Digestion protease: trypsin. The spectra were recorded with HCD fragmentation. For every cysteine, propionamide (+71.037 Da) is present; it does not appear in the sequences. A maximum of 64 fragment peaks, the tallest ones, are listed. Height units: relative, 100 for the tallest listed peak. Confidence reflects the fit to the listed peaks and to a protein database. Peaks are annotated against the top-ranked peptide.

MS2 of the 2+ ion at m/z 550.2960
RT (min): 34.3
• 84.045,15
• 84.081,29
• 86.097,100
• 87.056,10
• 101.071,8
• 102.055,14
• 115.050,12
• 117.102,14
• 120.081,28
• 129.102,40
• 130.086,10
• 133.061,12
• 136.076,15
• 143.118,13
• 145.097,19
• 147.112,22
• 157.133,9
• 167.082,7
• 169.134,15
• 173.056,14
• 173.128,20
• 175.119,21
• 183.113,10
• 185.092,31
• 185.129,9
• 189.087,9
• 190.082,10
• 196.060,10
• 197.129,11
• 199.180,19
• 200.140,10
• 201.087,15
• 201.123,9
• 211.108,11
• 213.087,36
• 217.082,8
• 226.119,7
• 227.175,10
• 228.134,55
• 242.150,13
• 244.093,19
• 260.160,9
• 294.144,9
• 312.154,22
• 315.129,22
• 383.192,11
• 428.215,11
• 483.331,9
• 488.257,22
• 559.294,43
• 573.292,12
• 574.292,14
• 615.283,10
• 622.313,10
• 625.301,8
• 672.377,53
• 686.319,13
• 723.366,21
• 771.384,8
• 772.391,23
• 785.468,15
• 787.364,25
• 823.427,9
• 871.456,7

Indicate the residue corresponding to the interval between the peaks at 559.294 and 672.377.
Here the gap is 113.083, a match for leucine or isoleucine (L/I) with its residue mass of 113.084.

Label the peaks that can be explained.
175.119 y1, 488.257 y4, 559.294 y5, 672.377 y6, 785.468 y7, 115.050 b2, 244.093 b3, 315.129 b4, 428.215 b5, 87.056 a2, 84.045 imm(E-H2O), 86.097 imm(L/I), 101.071 imm(Q), 102.055 imm(E)

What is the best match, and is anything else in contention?
GGEALLAAQNR - very high, 99%

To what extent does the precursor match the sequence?
Against the calculated m/z of 550.2964, the error is -0.7 ppm.